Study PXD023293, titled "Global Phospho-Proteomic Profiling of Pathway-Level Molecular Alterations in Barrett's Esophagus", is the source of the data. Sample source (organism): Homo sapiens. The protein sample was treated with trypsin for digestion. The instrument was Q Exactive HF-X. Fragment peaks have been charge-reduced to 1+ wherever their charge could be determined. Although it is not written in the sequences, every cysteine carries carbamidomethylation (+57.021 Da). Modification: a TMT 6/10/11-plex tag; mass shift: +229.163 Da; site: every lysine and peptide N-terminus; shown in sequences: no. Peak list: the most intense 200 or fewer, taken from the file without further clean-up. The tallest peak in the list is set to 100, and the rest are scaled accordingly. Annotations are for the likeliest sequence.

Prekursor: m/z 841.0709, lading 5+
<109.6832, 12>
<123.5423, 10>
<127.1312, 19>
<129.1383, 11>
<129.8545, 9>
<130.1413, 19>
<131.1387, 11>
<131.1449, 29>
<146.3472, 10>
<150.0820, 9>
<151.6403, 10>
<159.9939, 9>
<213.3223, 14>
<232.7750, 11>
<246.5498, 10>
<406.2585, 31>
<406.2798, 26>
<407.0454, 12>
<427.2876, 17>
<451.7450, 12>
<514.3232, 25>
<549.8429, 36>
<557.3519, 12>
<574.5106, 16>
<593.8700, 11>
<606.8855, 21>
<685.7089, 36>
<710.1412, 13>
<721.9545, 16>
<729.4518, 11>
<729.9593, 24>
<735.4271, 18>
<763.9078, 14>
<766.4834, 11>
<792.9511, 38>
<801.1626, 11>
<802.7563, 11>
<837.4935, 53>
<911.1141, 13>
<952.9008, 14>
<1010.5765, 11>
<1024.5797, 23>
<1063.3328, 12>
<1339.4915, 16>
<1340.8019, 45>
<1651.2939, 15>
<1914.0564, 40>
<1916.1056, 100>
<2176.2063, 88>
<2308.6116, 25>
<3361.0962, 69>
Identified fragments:
- reporter, 127.1312
- reporter, 129.1383
- reporter, 130.1413
- reporter, 131.1387
- reporter, 131.1449
- y4++, 514.3232
- y5++, 549.8429
- b3+, 557.3519
- b9++, 729.4518
- b9++ iso1, 729.9593
- y8++, 735.4271
- b11++, 837.4935
- y7+, 1340.8019
- b13+, 1916.1056
Best hit: VLDELTLSKTDLEMQIESLNEELAYMKK as its M+1 isotope
Reliability: highly likely
Other contenders: nothing close
Monoisotopic mass: 4199.3132 Da; Intensity explained: 36%; Backbone bonds with an ion: 8 of 27; Taxon: Homo sapiens; Neutral mass: 4200.318 Da (M+1 peak); Order taken from the database: V1-D3, E4-K9, T10-D11, L12-E13, M14-N20, E22-L23, Y25-K28